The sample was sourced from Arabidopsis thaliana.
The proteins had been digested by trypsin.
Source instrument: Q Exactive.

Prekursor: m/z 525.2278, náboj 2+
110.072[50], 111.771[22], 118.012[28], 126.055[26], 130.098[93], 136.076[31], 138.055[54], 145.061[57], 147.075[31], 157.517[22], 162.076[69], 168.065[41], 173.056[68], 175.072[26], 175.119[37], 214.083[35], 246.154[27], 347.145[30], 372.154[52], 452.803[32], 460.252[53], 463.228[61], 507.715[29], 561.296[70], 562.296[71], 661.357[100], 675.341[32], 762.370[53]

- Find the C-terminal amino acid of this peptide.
  Residue: arginine (R).

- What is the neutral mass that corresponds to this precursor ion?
  That works out to 1048.441 Da: (m/z − 1.00728) × 2.

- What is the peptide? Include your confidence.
  - DGDSNTDVAR (0.99)

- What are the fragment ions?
  175.119: y1, 246.154: y2, 460.252: y4, 561.296: y5, 675.341: y6, 762.370: y7, 173.056: b2, 145.061: a2